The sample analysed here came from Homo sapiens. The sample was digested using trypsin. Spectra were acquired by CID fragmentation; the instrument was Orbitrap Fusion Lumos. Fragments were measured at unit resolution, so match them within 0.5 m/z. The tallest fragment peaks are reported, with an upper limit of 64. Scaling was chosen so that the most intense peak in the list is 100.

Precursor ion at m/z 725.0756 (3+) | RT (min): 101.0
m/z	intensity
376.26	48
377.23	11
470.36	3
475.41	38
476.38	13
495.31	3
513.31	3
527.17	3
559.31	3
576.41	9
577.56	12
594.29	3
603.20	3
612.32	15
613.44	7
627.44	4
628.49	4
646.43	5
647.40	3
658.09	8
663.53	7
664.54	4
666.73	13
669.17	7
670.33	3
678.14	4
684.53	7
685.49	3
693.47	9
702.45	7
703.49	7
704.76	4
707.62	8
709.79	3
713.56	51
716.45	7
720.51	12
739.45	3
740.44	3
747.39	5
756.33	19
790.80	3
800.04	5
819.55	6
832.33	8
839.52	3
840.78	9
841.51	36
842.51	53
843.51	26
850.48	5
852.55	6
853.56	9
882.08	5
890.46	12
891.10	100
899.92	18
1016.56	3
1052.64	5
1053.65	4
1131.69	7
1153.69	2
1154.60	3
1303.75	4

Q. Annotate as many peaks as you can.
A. 842.51 = b(6), 376.26 = y(1), 475.41 = y(2), 756.33 = b(13)^2 or y(13)-17^2, 666.73 = y(11)^2, 476.38 = y(2) iso1, 577.56 = b(9)^2, 890.46 = b(16)-18^2, 720.51 = y(5), 377.23 = y(1) iso1, 576.41 = y(3), 663.53 = y(4), 703.49 = y(5)-17, 702.45 = y(5)-18, 819.55 = y(6), 1052.64 = b(8), 1053.65 = b(8) iso1, 664.54 = y(4) iso1, 559.31 = b(3), 1153.69 = b(9)

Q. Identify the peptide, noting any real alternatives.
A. {"[TMT6plex]-EEASPVPLTSNVGSTVK[TMT6plex]": "99%"}

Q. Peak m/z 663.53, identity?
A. That peak, m/z 663.53, is y(4): the last 4 residues (STVK), charge 1+.

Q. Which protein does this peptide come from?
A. Synergin gamma (SYNRG, Q9UMZ2), residues 717 to 733.